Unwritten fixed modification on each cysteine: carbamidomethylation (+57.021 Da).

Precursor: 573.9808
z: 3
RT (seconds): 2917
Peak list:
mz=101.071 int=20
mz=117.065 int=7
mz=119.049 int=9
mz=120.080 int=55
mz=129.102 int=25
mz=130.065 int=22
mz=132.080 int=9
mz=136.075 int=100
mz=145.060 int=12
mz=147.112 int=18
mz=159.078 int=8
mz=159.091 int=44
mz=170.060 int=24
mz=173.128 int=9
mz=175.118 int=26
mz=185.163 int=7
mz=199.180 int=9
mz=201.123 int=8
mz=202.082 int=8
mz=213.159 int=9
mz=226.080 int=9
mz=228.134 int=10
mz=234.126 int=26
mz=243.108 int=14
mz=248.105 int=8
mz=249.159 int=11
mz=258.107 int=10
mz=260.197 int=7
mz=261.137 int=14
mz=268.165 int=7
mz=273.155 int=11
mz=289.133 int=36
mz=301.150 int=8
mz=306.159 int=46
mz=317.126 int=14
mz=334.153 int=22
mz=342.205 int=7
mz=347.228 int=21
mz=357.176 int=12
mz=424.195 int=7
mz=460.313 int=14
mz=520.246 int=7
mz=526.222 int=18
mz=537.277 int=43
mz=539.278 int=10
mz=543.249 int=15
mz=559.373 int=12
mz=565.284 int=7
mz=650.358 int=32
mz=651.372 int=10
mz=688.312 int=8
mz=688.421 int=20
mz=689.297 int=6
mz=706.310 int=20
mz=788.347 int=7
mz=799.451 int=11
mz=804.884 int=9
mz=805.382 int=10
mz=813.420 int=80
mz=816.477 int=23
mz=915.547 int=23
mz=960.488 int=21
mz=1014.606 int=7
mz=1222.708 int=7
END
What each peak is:
- 147.112: y1+
- 260.197: y2+
- 347.228: y3+
- 460.313: y4+
- 559.373: y5+
- 688.421: y6+
- 816.477: y7+
- 915.547: y8+
- 1014.606: y9+
- 145.060: b2+
- 202.082: b3+
- 301.150: b4+
- 543.249: b6+
- 706.310: b7+
- 805.382: b8+
- 129.102: y1-H2O+
- 799.451: y7-NH3+
- 526.222: b6-NH3+
- 788.347: b8-NH3+
- 117.065: a2+
- 273.155: a4+
- 357.176: internal-VQE
- 101.071: immonium Q
- 136.075: immonium Y
What it could be: {"SGGVNQYVVQEVLSIK": "99%"}
Mods: none
Mass error: +0.2 ppm
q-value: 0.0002
From protein: Condensin complex subunit 1 (NCAPD2, Q15021)

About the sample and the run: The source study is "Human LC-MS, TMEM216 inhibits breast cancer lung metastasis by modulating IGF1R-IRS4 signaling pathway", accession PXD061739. Sample origin: Homo sapiens. Sample details: strain: 293FT; material: cells; genotype: Flag-TMEM216 expression; treatment: Flag pull-down, bait TMEM216; extract: anti-Flag affinity eluate, SDS-PAGE gel band. Enzyme used for proteolysis: trypsin. The measurements used Q Exactive as the mass spectrometer and HCD for fragmentation.